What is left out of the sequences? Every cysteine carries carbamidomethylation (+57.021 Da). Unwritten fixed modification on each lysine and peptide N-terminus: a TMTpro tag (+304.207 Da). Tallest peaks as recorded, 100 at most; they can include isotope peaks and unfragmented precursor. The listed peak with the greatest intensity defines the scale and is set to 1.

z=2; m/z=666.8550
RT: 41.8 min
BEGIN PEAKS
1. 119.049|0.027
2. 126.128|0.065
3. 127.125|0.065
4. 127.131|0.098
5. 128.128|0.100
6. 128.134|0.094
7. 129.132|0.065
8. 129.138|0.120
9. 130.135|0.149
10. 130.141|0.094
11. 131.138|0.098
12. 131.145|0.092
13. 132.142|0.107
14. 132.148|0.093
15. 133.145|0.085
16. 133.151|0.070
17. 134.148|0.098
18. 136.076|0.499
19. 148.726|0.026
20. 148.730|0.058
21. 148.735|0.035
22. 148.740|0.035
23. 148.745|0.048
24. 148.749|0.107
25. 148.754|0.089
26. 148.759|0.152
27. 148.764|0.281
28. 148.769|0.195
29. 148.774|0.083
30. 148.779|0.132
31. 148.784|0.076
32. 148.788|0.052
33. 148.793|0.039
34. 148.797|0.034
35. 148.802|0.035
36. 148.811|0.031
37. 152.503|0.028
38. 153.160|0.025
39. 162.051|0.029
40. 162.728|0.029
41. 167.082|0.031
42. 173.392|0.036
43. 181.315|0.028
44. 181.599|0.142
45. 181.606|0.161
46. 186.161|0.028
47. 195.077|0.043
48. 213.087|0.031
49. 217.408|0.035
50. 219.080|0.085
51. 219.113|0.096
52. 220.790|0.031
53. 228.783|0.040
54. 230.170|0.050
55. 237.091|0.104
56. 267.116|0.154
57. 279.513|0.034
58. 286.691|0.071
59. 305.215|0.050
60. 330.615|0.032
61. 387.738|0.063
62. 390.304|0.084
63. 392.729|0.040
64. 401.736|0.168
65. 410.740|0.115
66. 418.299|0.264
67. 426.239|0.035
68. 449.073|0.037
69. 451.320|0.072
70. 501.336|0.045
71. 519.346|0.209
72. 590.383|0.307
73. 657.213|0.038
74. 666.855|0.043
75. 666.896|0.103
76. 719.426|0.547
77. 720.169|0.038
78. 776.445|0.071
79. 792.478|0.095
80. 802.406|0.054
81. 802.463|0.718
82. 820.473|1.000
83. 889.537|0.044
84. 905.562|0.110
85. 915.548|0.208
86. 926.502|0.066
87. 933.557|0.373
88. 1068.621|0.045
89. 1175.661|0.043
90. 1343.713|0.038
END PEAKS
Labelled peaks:
820.473,b5
802.463,b5-H2O
719.426,b4
136.076,imm(Y)
933.557,b6
590.383,b3
418.299,b1
519.346,b2
915.548,b6-H2O
130.135,reporter
129.138,reporter
905.562,a6
132.142,reporter
237.091,y2
128.128,reporter
131.138,reporter
127.131,reporter
134.148,reporter
792.478,a5
130.141,reporter
128.134,reporter
132.148,reporter
131.145,reporter
133.145,reporter
219.080,y2-H2O
390.304,a1
133.151,reporter
129.132,reporter
127.125,reporter
126.128,reporter
305.215,intact tag
501.336,b2-H2O
666.855,precursor^2
Potential peptides:
- ITAETLYMS | confident
Calculated mass: 1331.6967 Da
Intensity explained: 62%
Bonds covered: 7 of 8
Source protein: Extended synaptotagmin-1 (Esyt1, Q3U7R1)
Organism: Mus musculus
Neutral mass: 1331.695 Da
Peptide ends: one end was not made by the enzyme

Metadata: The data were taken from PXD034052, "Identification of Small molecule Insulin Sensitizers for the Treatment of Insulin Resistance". The sample analysed here came from Mus musculus. Peptides were produced with trypsin as the protease. Instrument: Orbitrap Eclipse, HCD.